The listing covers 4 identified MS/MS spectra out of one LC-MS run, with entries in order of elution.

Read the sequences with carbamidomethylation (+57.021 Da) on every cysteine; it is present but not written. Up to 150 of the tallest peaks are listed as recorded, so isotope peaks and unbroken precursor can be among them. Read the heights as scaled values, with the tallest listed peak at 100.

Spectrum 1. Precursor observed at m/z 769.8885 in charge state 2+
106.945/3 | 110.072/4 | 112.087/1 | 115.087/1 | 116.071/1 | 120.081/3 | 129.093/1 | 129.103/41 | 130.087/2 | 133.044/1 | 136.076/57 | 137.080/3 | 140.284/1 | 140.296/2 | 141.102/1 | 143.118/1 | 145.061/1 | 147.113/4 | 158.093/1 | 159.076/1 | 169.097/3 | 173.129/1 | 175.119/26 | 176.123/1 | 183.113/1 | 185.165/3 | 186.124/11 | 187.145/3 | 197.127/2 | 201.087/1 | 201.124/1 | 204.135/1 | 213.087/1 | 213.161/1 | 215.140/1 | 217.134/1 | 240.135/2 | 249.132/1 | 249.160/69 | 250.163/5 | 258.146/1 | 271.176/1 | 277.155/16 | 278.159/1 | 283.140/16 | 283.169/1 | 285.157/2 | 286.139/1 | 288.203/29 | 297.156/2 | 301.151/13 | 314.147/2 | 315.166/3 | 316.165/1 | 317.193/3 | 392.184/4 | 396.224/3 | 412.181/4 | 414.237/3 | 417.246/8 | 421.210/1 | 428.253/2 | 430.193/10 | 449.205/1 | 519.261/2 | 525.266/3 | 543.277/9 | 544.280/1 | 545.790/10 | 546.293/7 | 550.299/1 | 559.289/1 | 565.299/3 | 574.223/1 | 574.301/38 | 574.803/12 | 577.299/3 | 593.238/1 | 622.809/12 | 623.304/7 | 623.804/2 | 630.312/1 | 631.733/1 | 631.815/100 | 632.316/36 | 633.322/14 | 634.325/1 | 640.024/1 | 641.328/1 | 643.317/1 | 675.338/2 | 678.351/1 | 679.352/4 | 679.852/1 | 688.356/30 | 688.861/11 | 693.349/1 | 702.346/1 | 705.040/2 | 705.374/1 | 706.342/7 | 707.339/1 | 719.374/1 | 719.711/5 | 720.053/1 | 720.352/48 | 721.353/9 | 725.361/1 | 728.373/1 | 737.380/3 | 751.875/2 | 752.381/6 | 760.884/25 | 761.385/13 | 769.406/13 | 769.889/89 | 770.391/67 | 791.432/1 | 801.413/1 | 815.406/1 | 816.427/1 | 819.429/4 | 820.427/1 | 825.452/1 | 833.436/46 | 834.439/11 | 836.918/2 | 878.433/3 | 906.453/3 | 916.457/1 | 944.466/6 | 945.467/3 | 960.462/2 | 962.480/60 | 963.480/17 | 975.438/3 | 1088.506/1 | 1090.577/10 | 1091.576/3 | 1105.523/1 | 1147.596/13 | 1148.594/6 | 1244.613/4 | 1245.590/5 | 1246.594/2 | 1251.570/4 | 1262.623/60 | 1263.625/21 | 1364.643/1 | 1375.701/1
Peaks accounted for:
| m/z | ion |
|---|---|
| 175.119 | y1 +R |
| 288.203 | y2 +I |
| 417.246 | y3 +E |
| 720.352 | y6 +SSE |
| 833.436 | y7 +L |
| 962.480 | y8 +E |
| 1090.577 | y9 +K |
| 545.790 | y9++ |
| 1147.596 | y10 +G |
| 574.301 | y10++ |
| 1262.623 | y11 +D |
| 631.815 | y11++ |
| 1375.701 | y12 +L |
| 688.356 | y12++ |
| 277.155 | b2 +YL |
| 392.184 | b3 +D |
| 449.205 | b4 +G |
| 577.299 | b5 +K |
| 706.342 | b6 +E |
| 819.429 | b7 +L |
| 906.453 | b8 +S |
| 1251.570 | b11 +SEE |
| 158.093 | y1-NH3 |
| 271.176 | y2-NH3 |
| 702.346 | y6-H2O |
| 944.466 | y8-H2O |
| 565.299 | y10-H2O++ |
| 1244.613 | y11-H2O |
| 1245.590 | y11-NH3 |
| 622.809 | y11-H2O++ |
| 679.352 | y12-H2O++ |
| 559.289 | b5-H2O |
| 801.413 | b7-H2O |
| 249.160 | a2 |
| 421.210 | a4 |
| 678.351 | a6 |
| 791.432 | a7 |
| 760.884 | precursor-H2O++ |
| 769.889 | precursor++ |
| 173.129 | internal LS-CO |
| 183.113 | internal LS-H2O |
| 186.124 | internal GK |
| 201.124 | internal LS |
| 240.135 | internal KE-H2O |
| 258.146 | internal KE |
| 286.139 | internal LDG |
| 297.156 | internal GKE-H2O |
| 301.151 | internal DGK |
| 315.166 | internal GKE |
| 414.237 | internal LDGK |
| 428.253 | internal GKEL |
| 430.193 | internal DGKE |
| 112.087 | R-NH3 immonium |
| 136.076 | Y immonium |
| 137.080 | Y immonium 13C |
| 176.123 | y1 13C |
| 250.163 | a2 13C |
| 278.159 | b2 13C |
| 546.293 | y9++ 13C |
| 574.803 | y10++ 13C |
| 632.316 | y11++ 13C |
| 679.852 | y12-H2O++ 13C |
| 688.861 | y12++ 13C |
| 707.339 | b6 13C |
| 721.353 | y6 13C |
| 761.385 | precursor-H2O++ 13C |
| 770.391 | precursor++ 13C |
| 820.427 | b7 13C |
| 834.439 | y7 13C |
| 945.467 | y8-H2O 13C |
| 963.480 | y8 13C |
| 1091.576 | y9 13C |
| 1148.594 | y10 13C |
| 1246.594 | y11-NH3 13C |
| 1263.625 | y11 13C |
ID: YLDGKELSSEEIR - 99%
Mods: none

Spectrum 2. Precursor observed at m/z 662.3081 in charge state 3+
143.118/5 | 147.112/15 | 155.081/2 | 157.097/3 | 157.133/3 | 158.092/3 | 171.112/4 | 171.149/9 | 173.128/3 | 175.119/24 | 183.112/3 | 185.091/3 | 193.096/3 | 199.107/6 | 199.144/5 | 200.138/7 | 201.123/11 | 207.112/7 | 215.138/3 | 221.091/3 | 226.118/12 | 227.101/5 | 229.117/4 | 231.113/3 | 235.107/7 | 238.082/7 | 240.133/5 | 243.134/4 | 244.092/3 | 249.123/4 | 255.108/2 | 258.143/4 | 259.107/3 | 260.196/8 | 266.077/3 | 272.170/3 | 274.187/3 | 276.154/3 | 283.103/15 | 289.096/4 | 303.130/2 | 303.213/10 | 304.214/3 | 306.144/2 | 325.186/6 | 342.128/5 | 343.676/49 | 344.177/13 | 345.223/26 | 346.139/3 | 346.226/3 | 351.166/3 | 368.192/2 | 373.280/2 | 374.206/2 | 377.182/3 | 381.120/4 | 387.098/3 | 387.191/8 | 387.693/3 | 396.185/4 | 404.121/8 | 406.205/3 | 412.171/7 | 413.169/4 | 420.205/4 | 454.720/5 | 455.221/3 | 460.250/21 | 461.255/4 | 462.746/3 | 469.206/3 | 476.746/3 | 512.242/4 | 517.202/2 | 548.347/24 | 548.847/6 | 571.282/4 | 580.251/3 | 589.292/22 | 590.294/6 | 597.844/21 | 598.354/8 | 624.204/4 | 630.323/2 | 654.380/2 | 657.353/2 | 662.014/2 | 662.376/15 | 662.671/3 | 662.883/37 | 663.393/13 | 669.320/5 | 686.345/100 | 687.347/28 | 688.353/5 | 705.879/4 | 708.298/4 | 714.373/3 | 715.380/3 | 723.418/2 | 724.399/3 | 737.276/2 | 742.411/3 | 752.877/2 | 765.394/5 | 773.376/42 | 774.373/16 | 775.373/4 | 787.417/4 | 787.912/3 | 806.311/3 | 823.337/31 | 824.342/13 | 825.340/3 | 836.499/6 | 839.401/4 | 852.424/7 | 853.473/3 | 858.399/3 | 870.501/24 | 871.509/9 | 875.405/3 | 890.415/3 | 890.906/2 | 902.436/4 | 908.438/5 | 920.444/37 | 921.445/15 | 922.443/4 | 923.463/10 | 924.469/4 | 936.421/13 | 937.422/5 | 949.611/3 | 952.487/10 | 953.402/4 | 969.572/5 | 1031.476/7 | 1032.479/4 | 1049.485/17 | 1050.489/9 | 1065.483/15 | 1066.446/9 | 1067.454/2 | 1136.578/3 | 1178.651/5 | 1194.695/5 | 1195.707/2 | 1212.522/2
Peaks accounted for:
| m/z | ion |
|---|---|
| 175.119 | y1 +R |
| 274.187 | y2 +V |
| 345.223 | y3 +A |
| 460.250 | y4 +D |
| 589.292 | y5 +E |
| 686.345 | y6 +P |
| 343.676 | y6++ |
| 773.376 | y7 +S |
| 387.191 | y7++ |
| 920.444 | y8 +F |
| 1049.485 | y9 +E |
| 200.138 | b2 +AK |
| 580.251 | b5 +GYC |
| 823.337 | b7 +QD |
| 412.171 | b7++ |
| 936.421 | b8 +I |
| 1212.522 | b10 +EF |
| 158.092 | y1-NH3 |
| 571.282 | y5-H2O |
| 669.320 | y6-NH3 |
| 902.436 | y8-H2O |
| 1031.476 | y9-H2O |
| 183.112 | b2-NH3 |
| 240.133 | b3-NH3 |
| 806.311 | b7-NH3 |
| 143.118 | internal AV-CO |
| 157.097 | internal SP-CO |
| 171.112 | internal AV |
| 185.091 | internal SP |
| 193.096 | internal GY-CO |
| 199.107 | internal PE-CO |
| 201.123 | internal DI-CO |
| 207.112 | internal FS-CO |
| 215.138 | internal IE-CO |
| 221.091 | internal GY |
| 227.101 | internal PE |
| 229.117 | internal DI |
| 235.107 | internal FS |
| 243.134 | internal IE |
| 244.092 | internal QD |
| 289.096 | internal CQ |
| 342.128 | internal PED |
| 381.120 | internal GYC |
| 404.121 | internal CQD |
| 344.177 | y6++ 13C |
| 346.226 | y3 13C |
| 387.693 | y7++ 13C |
| 461.255 | y4 13C |
| 590.294 | y5 13C |
| 687.347 | y6 13C |
| 688.353 | y6 13C2 |
| 774.373 | y7 13C |
| 775.373 | y7 13C2 |
| 824.342 | b7 13C |
| 825.340 | b7 13C2 |
| 921.445 | y8 13C |
| 922.443 | y8 13C2 |
| 937.422 | b8 13C |
| 1032.479 | y9-H2O 13C |
| 1050.489 | y9 13C |
ID: AKGYCQDIEFSPEDAVR - 99%
Mods: only the fixed ones

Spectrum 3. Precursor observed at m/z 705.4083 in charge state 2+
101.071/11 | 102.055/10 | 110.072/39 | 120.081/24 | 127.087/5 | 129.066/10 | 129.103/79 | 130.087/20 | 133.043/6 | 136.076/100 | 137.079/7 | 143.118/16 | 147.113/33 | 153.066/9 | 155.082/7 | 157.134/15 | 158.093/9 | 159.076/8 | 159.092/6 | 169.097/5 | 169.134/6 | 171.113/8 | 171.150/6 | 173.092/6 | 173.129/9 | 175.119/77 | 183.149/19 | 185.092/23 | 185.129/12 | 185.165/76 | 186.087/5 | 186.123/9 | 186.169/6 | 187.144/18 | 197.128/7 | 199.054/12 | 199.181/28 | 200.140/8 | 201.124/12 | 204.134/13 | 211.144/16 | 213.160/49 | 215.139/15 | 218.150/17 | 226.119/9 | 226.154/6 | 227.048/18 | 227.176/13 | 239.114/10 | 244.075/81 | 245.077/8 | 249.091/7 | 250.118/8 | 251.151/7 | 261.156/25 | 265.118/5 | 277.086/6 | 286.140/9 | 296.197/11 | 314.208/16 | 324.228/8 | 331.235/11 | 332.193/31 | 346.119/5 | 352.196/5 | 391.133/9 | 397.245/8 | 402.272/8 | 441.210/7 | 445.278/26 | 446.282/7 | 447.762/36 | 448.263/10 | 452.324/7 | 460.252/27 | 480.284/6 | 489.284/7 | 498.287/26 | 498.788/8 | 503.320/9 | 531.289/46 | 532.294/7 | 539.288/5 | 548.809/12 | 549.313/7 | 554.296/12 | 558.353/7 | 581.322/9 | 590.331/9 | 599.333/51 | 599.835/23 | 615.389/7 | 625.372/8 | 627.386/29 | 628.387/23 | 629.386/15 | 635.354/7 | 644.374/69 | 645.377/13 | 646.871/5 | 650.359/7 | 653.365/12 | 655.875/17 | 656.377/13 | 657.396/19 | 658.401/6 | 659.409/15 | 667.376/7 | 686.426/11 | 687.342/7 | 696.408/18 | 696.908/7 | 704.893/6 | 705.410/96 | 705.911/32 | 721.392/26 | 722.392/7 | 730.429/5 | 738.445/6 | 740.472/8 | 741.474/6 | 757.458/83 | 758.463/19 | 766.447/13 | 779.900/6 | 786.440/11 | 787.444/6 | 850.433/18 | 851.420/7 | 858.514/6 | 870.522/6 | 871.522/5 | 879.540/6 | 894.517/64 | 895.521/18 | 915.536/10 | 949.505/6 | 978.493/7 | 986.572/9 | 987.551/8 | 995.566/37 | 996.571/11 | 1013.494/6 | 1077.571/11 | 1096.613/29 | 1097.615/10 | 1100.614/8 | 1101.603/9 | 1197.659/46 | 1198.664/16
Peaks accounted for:
| m/z | ion |
|---|---|
| 175.119 | y1 +R |
| 460.252 | y4 +GLD |
| 531.289 | y5 +A |
| 644.374 | y6 +L |
| 757.458 | y7 +L |
| 894.517 | y8 +H |
| 447.762 | y8++ |
| 995.566 | y9 +T |
| 498.287 | y9++ |
| 1096.613 | y10 +T |
| 548.809 | y10++ |
| 1197.659 | y11 +T |
| 599.333 | y11++ |
| 655.875 | y12++ +L |
| 213.160 | b2 +VL |
| 314.208 | b3 +T |
| 653.365 | b6 +TTH |
| 766.447 | b7 +L |
| 158.093 | y1-NH3 |
| 489.284 | y9-H2O++ |
| 590.331 | y11-H2O++ |
| 646.871 | y12-H2O++ |
| 296.197 | b3-H2O |
| 397.245 | b4-H2O |
| 635.354 | b6-H2O |
| 185.165 | a2 |
| 625.372 | a6 |
| 696.408 | precursor-H2O++ |
| 705.410 | precursor++ |
| 101.071 | internal AG-CO |
| 129.066 | internal AG |
| 143.118 | internal GL-CO |
| 157.134 | internal LA-CO |
| 171.113 | internal GL |
| 185.129 | internal LA |
| 187.144 | internal LT-CO |
| 197.128 | internal LT-H2O |
| 199.181 | internal LL-CO |
| 215.139 | internal LT |
| 227.176 | internal LL |
| 239.114 | internal TH |
| 251.151 | internal HL |
| 286.140 | internal GLD |
| 352.196 | internal THL |
| 441.210 | internal TTTH |
| 110.072 | H immonium |
| 186.169 | a2 13C |
| 448.263 | y8++ 13C |
| 498.788 | y9++ 13C |
| 532.294 | y5 13C |
| 549.313 | y10++ 13C |
| 599.835 | y11++ 13C |
| 645.377 | y6 13C |
| 656.377 | y12++ 13C |
| 696.908 | precursor-H2O++ 13C |
| 705.911 | precursor++ 13C |
| 758.463 | y7 13C |
| 895.521 | y8 13C |
| 996.571 | y9 13C |
| 1097.615 | y10 13C |
| 1198.664 | y11 13C |
ID: VLTTTHLLAGLDR - 99%
Mods: none
Protein's organism: Moorella thermoacetica

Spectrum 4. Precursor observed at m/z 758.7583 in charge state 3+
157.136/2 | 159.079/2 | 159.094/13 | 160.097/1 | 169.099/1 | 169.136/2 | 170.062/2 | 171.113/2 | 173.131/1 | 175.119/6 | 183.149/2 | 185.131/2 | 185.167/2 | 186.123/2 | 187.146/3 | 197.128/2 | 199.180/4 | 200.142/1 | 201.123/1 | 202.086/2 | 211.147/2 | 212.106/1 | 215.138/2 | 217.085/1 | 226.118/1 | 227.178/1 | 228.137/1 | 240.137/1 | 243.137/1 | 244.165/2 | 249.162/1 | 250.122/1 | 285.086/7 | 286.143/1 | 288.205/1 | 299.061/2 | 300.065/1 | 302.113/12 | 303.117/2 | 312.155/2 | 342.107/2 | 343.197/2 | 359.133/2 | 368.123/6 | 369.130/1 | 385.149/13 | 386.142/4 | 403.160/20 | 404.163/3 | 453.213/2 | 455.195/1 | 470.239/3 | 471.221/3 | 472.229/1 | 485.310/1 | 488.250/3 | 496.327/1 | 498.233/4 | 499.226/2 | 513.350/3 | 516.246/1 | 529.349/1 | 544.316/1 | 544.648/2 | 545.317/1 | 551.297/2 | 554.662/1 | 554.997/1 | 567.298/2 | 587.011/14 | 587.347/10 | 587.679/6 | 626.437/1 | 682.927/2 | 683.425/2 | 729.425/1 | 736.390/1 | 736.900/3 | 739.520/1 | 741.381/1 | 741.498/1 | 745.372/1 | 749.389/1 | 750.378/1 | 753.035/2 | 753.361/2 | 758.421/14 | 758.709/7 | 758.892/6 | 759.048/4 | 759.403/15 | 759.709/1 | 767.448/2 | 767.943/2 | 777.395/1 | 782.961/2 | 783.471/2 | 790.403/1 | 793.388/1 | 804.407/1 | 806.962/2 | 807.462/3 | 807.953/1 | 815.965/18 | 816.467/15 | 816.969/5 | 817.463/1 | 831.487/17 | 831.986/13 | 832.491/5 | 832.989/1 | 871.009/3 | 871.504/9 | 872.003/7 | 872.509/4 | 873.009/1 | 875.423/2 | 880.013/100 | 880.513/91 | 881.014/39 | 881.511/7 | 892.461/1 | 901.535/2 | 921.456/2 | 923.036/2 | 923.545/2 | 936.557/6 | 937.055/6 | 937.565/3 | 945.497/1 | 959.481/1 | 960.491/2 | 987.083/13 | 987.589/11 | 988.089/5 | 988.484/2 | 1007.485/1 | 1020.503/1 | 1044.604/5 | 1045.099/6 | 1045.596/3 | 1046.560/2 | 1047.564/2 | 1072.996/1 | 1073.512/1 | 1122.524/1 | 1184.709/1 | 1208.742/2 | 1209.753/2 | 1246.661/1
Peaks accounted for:
| m/z | ion |
|---|---|
| 513.350 | y4 |
| 626.437 | y5 +L |
| 739.520 | y6 +L |
| 1208.742 | y11 |
| 682.927 | y12++ +R |
| 782.961 | y14++ +AE |
| 831.487 | y15++ +P |
| 880.013 | y16++ +P |
| 936.557 | y17++ +L |
| 987.083 | y18++ +T |
| 1044.604 | y19++ +D |
| 302.113 | b2 +WD |
| 403.160 | b3 +T |
| 516.246 | b4 +L |
| 200.142 | y3-NH3++ |
| 496.327 | y4-NH3 |
| 871.009 | y16-H2O++ |
| 871.504 | y16-NH3++ |
| 385.149 | b3-H2O |
| 498.233 | b4-H2O |
| 488.250 | a4 |
| 197.128 | internal TL-H2O |
| 215.138 | internal TL |
| 551.297 | internal PPAER |
| 159.094 | W immonium |
| 160.097 | W immonium 13C |
| 303.117 | b2 13C |
| 404.163 | b3 13C |
| 683.425 | y12++ 13C |
| 831.986 | y15++ 13C |
| 832.491 | y15++ 13C2 |
| 832.989 | y15++ 13C3 |
| 872.003 | y16-NH3++ 13C |
| 872.509 | y16-NH3++ 13C2 |
| 873.009 | y16-NH3++ 13C3 |
| 880.513 | y16++ 13C |
| 881.014 | y16++ 13C2 |
| 881.511 | y16++ 13C3 |
| 937.055 | y17++ 13C |
| 937.565 | y17++ 13C2 |
| 987.589 | y18++ 13C |
| 988.089 | y18++ 13C2 |
| 1045.099 | y19++ 13C |
| 1045.596 | y19++ 13C2 |
| 1209.753 | y11 13C |
ID: WDTLPPAERPETAALLPLRK - 99%
Mods: none

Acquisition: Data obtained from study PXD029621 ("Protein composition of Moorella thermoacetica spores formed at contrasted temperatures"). Organism: Moorella thermoacetica ATCC 39073. Recorded for this sample: strain: ATCC 39073; material: spores; treatment: sporulation at 55 °C; medium: meat liver agar; extract: total spore protein extract. The peptides result from digestion with trypsin. Acquisition: HCD on Exactive Plus.